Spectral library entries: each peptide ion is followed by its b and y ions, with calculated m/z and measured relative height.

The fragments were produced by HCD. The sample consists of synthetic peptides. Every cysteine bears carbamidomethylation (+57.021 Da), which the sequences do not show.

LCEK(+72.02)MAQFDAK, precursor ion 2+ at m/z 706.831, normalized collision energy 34
147.113|55 y1
218.150|65 y2
274.122|3 b2
333.177|57 y3
480.245|57 y4
608.304|30 y5
679.341|87 y6
810.381|100 y7
1010.498|56 y8
1139.540|73 y9

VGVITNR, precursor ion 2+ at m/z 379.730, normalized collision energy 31
157.097|28 b2
175.119|20 y1
252.150|3 y4(2+)
256.166|19 b3
289.162|5 y2
301.685|3 y5(2+)
369.250|1 b4
390.210|60 y3
470.297|1 b5
503.294|81 y4
602.362|33 y5
659.383|100 y6

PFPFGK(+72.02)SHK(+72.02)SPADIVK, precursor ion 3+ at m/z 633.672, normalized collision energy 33
147.113|43 y1
245.128|57 b2
246.181|29 y2
359.265|20 y3
465.269|2 y8(2+)
474.292|6 y4
533.798|4 y9(2+)
577.314|6 y10(2+)
585.801|2 b9(2+)
629.317|4 b10(2+)
642.382|25 y6
677.372|5 y11(2+)
705.883|46 y12(2+)
729.414|34 y7
770.875|4 b13(2+)
779.417|67 y13(2+)
827.944|100 y14(2+)
901.478|8 y15(2+)
929.530|19 y8
1066.589|15 y9
1153.621|19 y10
1353.737|2 y11
1557.827|3 y13

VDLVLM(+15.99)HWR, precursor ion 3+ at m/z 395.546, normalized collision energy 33
175.119|96 y1
215.103|45 b2
323.150|19 y4(2+)
328.187|41 b3
361.198|57 y2
379.692|36 y5(2+)
498.257|100 y3
645.293|65 y4
758.377|81 y5
857.445|26 y6

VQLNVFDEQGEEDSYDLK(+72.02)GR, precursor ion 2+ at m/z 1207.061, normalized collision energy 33
175.119|13 y1
228.134|100 b2
232.140|31 y2
341.218|14 b3
432.257|23 y3
455.261|31 b4
545.341|41 y4
554.330|19 b5
660.367|14 y5
701.398|2 b6
823.431|9 y6
910.463|48 y7
1025.490|20 y8
1154.532|23 y9
1283.575|12 y10
1340.596|62 y11
1468.655|19 y12
1597.698|21 y13
1712.725|26 y14
1859.793|35 y15
1958.861|5 y16

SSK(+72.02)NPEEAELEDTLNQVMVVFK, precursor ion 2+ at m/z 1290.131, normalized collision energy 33
147.113|77 y1
294.181|90 y2
375.187|57 b3
393.250|100 y3
489.230|36 b4
492.318|57 y4
623.359|81 y5
722.427|31 y6
915.405|20 b8
964.528|64 y8
1178.660|35 y10
1293.687|41 y11
1422.730|47 y12
1535.814|57 y13
1864.936|24 y16